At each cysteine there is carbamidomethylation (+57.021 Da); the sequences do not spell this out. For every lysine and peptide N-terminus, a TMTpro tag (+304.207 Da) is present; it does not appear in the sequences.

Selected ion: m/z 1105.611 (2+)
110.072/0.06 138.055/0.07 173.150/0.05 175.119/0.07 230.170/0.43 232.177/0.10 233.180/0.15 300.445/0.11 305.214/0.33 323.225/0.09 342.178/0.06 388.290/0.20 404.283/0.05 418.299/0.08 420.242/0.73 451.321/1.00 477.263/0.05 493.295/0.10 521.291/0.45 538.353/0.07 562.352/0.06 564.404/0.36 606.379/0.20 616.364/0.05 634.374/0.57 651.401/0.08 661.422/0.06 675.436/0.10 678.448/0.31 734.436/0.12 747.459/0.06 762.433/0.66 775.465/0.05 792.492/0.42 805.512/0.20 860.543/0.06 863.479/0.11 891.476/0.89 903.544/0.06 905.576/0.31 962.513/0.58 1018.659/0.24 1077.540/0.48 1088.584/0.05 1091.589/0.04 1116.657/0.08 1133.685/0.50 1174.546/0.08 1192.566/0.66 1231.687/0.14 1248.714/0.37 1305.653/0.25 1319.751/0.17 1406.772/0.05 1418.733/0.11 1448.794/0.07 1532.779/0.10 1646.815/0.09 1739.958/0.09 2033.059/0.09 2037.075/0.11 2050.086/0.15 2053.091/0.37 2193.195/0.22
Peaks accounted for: 451.321 y_1 +K; 564.404 y_2 +L; 678.448 y_3 +N; 792.492 y_4 +N; 905.576 y_5 +L; 1018.659 y_6 +I; 1133.685 y_7 +D; 1248.714 y_8 +N[Deamidated]; 1319.751 y_9 +A; 1448.794 y_10 +E; 420.242 b_1 +D; 521.291 b_2 +T; 634.374 b_3 +L; 762.433 b_4 +Q; 891.476 b_5 +E; 962.513 b_6 +A; 1077.540 b_7 +N[Deamidated]; 1192.566 b_8 +D; 1305.653 b_9 +I; 1418.733 b_10 +L; 1532.779 b_11 +N; 1646.815 b_12 +N; 661.422 y_3-NH3; 775.465 y_4-NH3; 1116.657 y_7-NH3; 1231.687 y_8-NH3; 616.364 b_3-H2O; 1174.546 b_8-H2O; 493.295 a_2; 606.379 a_3; 734.436 a_4; 863.479 a_5; 342.178 internal LNN; 305.214 cleaved tag
Suggested sequence: DTLQEAN[Deamidated]DILNNLK (prob. 0.99)
PTMs: deamidation on N7
Chemical formula: C83[13C]14H162N20[15N]4O33
Backbone bonds with an ion: 13 of 13
Protein's organism: Homo sapiens
Stretches of unproven order: none

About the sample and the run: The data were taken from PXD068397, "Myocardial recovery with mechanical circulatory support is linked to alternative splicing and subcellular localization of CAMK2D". The sample was sourced from Homo sapiens. Enzyme: trypsin. Instrument = Q Exactive HF-X. Multiply charged fragments may be listed at their singly charged m/z, since the data were charge-deconvoluted.